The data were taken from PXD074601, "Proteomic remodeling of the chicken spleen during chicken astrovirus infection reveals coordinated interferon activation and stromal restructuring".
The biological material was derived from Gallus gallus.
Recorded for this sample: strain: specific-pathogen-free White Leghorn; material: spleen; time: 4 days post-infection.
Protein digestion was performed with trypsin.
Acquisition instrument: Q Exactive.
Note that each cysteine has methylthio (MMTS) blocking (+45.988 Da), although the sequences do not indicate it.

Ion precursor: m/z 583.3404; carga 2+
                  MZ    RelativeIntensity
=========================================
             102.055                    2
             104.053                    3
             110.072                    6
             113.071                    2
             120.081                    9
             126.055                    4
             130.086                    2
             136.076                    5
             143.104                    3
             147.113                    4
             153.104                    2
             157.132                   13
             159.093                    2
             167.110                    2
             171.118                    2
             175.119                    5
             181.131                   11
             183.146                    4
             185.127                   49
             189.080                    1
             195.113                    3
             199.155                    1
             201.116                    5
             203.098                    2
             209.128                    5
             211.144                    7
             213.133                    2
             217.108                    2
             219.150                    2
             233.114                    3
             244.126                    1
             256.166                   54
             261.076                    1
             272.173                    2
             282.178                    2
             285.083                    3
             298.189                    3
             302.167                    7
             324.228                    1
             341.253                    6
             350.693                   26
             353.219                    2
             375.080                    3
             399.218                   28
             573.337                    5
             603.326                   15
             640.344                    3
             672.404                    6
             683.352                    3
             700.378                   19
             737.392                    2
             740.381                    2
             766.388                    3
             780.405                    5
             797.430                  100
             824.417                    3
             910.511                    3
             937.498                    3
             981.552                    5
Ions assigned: 175.119 y1, 272.173 y2, 603.326 y5, 302.167 y5^2, 700.378 y6, 350.693 y6^2, 797.430 y7, 399.218 y7^2, 910.511 y8, 981.552 y9, 185.127 b2, 256.166 b3, 683.352 y6-NH3, 780.405 y7-NH3, 157.132 a2, 195.113 int PP, 211.144 int LP, 353.219 int AALP, 120.081 Imm-F
ID: LAALPPPFSPR
Match confidence: confident, 99%
Formula: C56H88N14O13
Monoisotopic mass: 1164.6655 Da
Explained intensity: 74%
Backbone bonds with an ion: 7 of 10
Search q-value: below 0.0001
From protein: Staphylococcal nuclease domain-containing protein 1 (Q90XD9)
Location: 581-591
Organism: Gallus gallus
Neutral mass: 1164.666 Da